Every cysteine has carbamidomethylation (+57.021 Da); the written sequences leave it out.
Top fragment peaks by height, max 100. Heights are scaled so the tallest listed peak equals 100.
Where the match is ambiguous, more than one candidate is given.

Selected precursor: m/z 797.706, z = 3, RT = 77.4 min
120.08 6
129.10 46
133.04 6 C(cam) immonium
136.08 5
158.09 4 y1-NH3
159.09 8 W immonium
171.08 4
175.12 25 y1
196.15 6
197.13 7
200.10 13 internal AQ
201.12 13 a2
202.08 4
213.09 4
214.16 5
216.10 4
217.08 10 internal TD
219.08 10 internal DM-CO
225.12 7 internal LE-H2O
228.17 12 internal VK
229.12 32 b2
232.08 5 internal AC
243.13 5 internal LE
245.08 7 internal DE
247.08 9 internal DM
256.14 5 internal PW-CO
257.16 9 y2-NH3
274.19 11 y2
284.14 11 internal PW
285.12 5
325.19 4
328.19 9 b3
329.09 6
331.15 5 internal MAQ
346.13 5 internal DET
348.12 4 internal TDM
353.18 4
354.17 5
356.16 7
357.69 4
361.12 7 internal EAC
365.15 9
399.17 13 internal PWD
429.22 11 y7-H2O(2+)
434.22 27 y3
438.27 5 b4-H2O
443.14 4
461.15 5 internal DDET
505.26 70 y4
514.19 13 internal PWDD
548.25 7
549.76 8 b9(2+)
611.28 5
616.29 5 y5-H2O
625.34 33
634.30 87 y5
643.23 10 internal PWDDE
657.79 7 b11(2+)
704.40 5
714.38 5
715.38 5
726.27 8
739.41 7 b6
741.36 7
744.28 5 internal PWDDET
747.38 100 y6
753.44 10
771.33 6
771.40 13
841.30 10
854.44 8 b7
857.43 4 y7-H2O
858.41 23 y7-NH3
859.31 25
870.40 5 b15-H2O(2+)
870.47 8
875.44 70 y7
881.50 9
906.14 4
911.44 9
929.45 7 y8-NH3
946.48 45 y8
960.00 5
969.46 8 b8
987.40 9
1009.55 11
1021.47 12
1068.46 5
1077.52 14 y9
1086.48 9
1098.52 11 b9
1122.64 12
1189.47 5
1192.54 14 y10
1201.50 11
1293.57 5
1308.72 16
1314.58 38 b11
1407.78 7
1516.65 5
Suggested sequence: LDVKPWDDETDMAQLEACVR - 99%
Elemental formula: C101H159N27O36S2 | Monoisotopic mass: 2390.0882 Da | Share of listed intensity explained: 67% | From protein: Elongation factor 1-delta (EEF1D, P29692)

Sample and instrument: This sample is of Homo sapiens origin. The sample: clinical group: histologically normal; time: adult; material: gallbladder; extract: basic reversed-phase peptide fractionation; method: basic reversed-phase fractionation, LTQ Orbitrap Elite; fraction: 06. Ion dissociation was performed by HCD.